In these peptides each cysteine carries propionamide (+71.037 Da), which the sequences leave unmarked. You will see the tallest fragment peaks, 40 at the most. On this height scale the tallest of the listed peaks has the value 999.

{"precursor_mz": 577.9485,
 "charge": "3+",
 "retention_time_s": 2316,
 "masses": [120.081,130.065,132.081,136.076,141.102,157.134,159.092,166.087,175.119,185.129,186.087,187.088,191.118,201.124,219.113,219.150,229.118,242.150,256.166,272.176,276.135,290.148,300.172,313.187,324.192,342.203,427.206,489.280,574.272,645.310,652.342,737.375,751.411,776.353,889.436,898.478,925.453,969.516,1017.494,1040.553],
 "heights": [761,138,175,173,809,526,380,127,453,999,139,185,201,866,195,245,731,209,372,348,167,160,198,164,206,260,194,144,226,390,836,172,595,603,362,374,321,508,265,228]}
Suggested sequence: LWANTEQIMAFHDR 99%
Calculated monoisotopic mass: 1730.8199 Da | Bond coverage: 9 of 13 | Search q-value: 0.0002 | Residues the ladder does not order: L1-W2, A3-E6
Annotated peaks:
Imm-F: 120.081
Imm-W: 159.092
y(1): 175.119
a(2): 272.176
y(2): 290.148
b(2): 300.172
y(3): 427.206
y(4): 574.272
y(5): 645.310
y(6): 776.353
y(7): 889.436
y(8): 1017.494

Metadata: The enzyme used for digestion was trypsin. Measurements were performed with Q Exactive as the instrument.